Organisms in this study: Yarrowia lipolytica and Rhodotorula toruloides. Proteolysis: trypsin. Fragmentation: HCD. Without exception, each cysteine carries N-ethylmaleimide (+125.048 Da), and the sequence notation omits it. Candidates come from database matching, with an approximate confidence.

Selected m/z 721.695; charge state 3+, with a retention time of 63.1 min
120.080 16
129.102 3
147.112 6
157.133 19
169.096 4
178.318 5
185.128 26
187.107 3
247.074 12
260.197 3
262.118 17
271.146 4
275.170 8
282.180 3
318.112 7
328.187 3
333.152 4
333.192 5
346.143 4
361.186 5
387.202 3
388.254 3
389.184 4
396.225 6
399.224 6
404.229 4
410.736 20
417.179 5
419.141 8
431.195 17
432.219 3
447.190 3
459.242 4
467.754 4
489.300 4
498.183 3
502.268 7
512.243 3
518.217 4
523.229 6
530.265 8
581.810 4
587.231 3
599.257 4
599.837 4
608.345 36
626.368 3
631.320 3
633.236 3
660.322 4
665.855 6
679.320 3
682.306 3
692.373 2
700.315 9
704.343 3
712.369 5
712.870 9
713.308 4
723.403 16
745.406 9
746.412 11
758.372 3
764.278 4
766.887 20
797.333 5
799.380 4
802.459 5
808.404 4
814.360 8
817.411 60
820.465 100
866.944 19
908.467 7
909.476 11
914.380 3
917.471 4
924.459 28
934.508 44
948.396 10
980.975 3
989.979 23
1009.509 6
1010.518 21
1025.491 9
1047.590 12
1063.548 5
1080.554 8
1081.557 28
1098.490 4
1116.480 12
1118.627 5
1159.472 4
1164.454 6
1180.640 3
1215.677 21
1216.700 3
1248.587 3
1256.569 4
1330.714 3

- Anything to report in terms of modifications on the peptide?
  No reportable modification.

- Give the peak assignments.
  y8 (820.465) | y16(2+) (817.411) | y9 (934.508) | y12(2+) (608.345) | y18(2+) (924.459) | b2 (185.128) | y19(2+) (989.979) | y12 (1215.677) | y8(2+) (410.736) | y15(2+) (766.887) | y17(2+) (866.944) | a2 (157.133) | b4 (431.195) | internal-MD (247.074) | y10 (1047.590) | b11 (1116.480) | b9 (948.396) | y20(2+) (1025.491) | b5 (530.265) | internal-TSDD (419.141) | y3 (275.170) | a5 (502.268) | internal-AMD (318.112) | y1 (147.112) | internal-PALN (396.225) | y13(2+) (665.855) | internal-AMDV (417.179) | y8-H2O (802.459) | y11 (1118.627) | y9(2+) (467.754) | internal-MDV (346.143) | y16-H2O(2+) (808.404) | y5 (489.300) | y12-NH3(2+) (599.837) | y9-NH3(2+) (459.242) | internal-PA (169.096) | y19(3+) (660.322) | internal-MDVT (447.190) | y13 (1330.714) | y19-H2O(2+) (980.975) | internal-PAL (282.180) | y4 (388.254) | y15-NH3(2+) (758.372) | y1-H2O (129.102)

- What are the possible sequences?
  1. LAMDVTSDDPALNPPHTLGAK [near certain, 99%]
Likely interfering peptide: GGFVATYGEGELLK, 2+, precursor 720.87. Ions: y2 (260.197) | b3 (262.118) | b4 (361.186) | y7 (745.406) | y8 (908.467) | y10 (1080.554)